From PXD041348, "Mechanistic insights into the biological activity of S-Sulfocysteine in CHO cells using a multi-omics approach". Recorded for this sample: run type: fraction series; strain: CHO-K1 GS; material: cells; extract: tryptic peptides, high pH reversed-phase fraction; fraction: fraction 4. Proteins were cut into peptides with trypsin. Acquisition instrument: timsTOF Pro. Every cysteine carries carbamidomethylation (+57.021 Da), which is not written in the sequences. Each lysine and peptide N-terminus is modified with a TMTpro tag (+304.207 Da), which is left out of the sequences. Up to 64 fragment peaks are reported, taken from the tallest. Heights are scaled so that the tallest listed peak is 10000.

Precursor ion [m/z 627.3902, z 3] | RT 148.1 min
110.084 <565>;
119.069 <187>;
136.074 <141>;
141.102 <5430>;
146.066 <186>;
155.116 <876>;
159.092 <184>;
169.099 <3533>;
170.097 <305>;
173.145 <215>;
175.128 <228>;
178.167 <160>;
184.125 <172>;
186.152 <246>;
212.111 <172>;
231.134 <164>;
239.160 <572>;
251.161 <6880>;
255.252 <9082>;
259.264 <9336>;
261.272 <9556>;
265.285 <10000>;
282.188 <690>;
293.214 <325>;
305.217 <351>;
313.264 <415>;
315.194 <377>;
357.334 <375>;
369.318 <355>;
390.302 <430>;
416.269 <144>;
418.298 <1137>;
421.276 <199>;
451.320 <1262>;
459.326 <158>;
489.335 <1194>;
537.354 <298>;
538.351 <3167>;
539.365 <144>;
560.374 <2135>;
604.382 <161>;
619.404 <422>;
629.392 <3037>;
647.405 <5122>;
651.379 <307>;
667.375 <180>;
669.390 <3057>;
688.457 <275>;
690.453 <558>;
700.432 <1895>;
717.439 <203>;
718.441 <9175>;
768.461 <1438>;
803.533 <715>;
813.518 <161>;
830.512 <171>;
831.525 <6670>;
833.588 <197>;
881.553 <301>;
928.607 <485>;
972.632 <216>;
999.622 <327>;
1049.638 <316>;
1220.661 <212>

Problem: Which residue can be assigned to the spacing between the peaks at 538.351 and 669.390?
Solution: A residue mass of 131.040, that of methionine (M), matches the observed gap of 131.039.

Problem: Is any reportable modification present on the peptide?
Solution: No modifications to list.

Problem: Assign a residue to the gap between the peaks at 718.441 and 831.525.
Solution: Gap of 113.084 observed, consistent with residue mass 113.084 for leucine or isoleucine (L/I).

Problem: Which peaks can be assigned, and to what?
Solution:
  451.320 y1 +K
  538.351 y2 +S
  669.390 y3 +M
  768.461 y4 +V
  881.553 y5 +L
  1049.638 y7 +PA
  418.298 b1 +L
  489.335 b2 +A
  560.374 b3 +A
  647.405 b4 +S
  718.441 b5 +A
  831.525 b6 +L
  999.622 b8 +PA
  651.379 y3-H2O
  629.392 b4-H2O
  700.432 b5-H2O
  813.518 b6-H2O
  390.302 a1
  803.533 a6
  305.217 whole tag

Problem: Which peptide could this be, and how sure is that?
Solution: LAASALPALVMSK
Estimated confidence: 0.99
Could also be: none